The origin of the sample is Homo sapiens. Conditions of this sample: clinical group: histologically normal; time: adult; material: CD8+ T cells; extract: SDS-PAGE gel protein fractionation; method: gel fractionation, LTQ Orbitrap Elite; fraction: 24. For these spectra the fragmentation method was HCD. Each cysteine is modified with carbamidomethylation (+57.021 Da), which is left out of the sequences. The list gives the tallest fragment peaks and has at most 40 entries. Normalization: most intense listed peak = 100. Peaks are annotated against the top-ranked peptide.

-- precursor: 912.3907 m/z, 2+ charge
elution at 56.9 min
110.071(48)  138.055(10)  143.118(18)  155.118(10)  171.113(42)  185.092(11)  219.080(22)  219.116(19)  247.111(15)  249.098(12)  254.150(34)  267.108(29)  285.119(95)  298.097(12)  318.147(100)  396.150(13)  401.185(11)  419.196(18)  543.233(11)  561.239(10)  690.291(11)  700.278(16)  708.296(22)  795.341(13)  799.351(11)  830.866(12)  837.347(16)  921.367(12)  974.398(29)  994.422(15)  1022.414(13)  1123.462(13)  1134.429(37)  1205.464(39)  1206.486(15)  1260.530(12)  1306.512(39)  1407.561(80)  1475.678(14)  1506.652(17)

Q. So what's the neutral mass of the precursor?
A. The neutral mass is 1822.767 Da, from (m/z − 1.00728) × 2.

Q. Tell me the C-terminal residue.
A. Glutamate, symbol E.

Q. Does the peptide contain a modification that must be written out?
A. Yes, modified as follows: oxidation on M3.

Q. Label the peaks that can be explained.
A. 285.119 = y2, 708.296 = y5, 837.347 = y6, 974.398 = y7, 1134.429 = y8, 1205.464 = y9, 1306.512 = y10, 1407.561 = y11, 171.113 = b2, 318.147 = b3, 267.108 = y2-H2O, 396.150 = y3-H2O, 690.291 = y5-H2O, 254.150 = b3-CH4SO, 143.118 = a2, 219.080 = int(AM(ox)), 219.116 = int(M(ox)V-CO), 247.111 = int(M(ox)V), 298.097 = int(CH), 419.196 = int(AM(ox)VT), 110.071 = immonium H

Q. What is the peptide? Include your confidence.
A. VAM(ox)VTTACHEFFEHE (99%)

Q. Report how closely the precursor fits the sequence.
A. We calculate m/z 912.3900, so the error is +0.8 ppm.

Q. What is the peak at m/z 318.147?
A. The m/z 318.147 peak is b3, meaning the first 3 residues (VAM), charge 1+.